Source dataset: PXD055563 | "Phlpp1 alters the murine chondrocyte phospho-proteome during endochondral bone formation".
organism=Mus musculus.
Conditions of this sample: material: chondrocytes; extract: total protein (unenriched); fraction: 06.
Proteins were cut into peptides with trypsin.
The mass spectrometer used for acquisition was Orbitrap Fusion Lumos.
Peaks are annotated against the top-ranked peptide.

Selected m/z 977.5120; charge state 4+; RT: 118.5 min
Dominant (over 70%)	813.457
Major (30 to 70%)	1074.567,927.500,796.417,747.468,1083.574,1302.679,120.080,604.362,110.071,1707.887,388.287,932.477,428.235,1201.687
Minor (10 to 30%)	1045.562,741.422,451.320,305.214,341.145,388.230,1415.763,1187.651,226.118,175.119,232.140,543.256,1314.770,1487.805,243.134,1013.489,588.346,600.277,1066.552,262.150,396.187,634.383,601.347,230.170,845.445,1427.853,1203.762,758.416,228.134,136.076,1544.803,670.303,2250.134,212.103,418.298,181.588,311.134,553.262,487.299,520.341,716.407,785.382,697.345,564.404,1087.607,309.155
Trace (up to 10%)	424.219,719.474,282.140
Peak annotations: 175.119 y1, 232.140 y2, 388.230 y4, 487.299 y5, 588.346 y6, 716.407 y7, 813.457 y8, 927.500 y9, 1074.567 y10, 1187.651 y11, 1302.679 y12, 1415.763 y13, 1544.803 y14, 228.134 b2, 747.468 b4, 1087.607 b7, 1487.805 b11, 1707.887 b13, 2250.134 b18, 845.445 b13-H2O++, 719.474 a4, 212.103 int(NP), 226.118 int(PQ), 243.134 int(LE), 341.145 int(PQD), 396.187 int(PPSN), 520.341 int(SK(tmtpro)), 543.256 int(PPSNF), 634.383 int(NSK(tmtpro)), 670.303 int(PQDLTD), 120.080 immonium F, 136.076 immonium Y, 305.214 intact tag
Suggested sequence: LNSK(tmtpro)PQDLTDAYGPPSNFLEIDIFNPQTVGVGR, probability 99%
Calculated mass: 3906.0124 Da
Intensity explained: 57%
Bonds covered: 19 of 32
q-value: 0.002
Source protein: Sorting nexin-12 (Snx12, O70493)
Taxon: Mus musculus
Order not shown by the fragments: L1-N2, S3-K4, P5-D7, L8-A11, Y12-G13, P14-F18, G30-V31